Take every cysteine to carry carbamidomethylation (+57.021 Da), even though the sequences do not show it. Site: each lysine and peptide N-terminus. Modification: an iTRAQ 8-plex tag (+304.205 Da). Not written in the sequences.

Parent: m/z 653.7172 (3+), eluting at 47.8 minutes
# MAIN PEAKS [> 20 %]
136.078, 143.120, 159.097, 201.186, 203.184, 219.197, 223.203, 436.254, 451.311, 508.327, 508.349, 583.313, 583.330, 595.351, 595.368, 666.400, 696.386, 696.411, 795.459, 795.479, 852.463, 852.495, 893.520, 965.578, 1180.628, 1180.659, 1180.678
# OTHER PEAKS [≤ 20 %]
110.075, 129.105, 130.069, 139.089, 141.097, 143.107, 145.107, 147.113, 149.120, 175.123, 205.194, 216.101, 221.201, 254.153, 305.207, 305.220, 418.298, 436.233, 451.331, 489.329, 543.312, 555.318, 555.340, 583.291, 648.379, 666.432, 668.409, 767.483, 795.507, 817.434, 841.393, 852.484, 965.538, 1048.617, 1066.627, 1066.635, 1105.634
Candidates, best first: {"MFLVGLTGGIASGK": 0.99}
Molecular formula: C75[13C]14H151N21[15N]2O23S | Theoretical neutral mass: 1958.1484 Da | Mass error: -9.5 ppm | Source protein: Dephospho-CoA kinase domain containing (DCAKD, A0ABI7WYV4) | Taxon: Felis catus
Peak assignments: 451.311: y1 | 508.349: y2 | 595.368: y3 | 666.400: y4 | 893.520: y7 | 436.254: b1 | 583.330: b2 | 696.411: b3 | 795.479: b4 | 852.495: b5 | 965.578: b6 | 1066.627: b7 | 1180.678: b9 | 1048.617: b7-H2O | 1105.634: b8-H2O | 555.318: a2 | 668.409: a3 | 767.483: a4

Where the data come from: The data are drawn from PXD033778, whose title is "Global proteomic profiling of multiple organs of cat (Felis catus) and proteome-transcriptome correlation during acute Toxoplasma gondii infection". Sample species: Felis catus. Recorded for this sample: time: 7 days post-infection. Proteolytic enzyme: trypsin. The experiment used TripleTOF 5600 as its mass spectrometer.